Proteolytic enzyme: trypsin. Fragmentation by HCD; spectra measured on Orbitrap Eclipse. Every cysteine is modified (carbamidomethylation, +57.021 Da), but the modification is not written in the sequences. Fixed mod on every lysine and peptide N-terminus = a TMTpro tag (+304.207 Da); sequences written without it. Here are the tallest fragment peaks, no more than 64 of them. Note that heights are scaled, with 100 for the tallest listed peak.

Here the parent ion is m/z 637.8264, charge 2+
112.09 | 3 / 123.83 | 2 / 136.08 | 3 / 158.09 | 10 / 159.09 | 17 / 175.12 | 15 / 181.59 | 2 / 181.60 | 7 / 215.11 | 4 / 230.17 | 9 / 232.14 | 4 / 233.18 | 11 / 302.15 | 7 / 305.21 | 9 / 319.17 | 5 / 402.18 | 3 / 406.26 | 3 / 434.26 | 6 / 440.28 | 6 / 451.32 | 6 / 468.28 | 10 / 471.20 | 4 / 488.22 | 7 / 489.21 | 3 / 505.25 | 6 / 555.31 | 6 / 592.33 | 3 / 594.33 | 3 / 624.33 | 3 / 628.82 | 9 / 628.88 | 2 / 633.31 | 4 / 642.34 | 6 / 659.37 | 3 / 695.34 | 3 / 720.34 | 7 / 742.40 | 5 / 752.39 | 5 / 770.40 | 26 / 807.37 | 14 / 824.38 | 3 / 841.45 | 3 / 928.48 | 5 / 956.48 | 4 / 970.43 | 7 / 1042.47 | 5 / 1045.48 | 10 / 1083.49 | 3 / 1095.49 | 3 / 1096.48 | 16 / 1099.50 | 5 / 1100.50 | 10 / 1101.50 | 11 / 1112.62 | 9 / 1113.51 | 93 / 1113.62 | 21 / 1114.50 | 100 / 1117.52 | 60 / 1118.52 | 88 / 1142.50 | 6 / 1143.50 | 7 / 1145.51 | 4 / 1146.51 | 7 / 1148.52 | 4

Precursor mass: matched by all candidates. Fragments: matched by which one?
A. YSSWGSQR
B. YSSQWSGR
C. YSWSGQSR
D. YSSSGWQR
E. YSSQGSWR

Answer: B
The matched b and y ions number 8 for A, 12 for B, 6 for C, 8 for D and 10 for E.

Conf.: 0.99
Assignments: y1 175.12, y2 232.14, y3 319.17, y4 505.25, y5 633.31, y6 720.34, y7 807.37, b1 468.28, b2 555.31, b3 642.34, b4 770.40, b5 956.48, y1-NH3 158.09, y2-NH3 215.11, y3-NH3 302.15, y4-NH3 488.22, b3-H2O 624.33, b4-H2O 752.39, a1 440.28, a4 742.40, a5 928.48, parent-H2O++ 628.82, internal-SQW 402.18, internal-SSQW 489.21, imm. R-NH3 112.09, imm. Y 136.08, imm. W 159.09, cleaved tag 305.21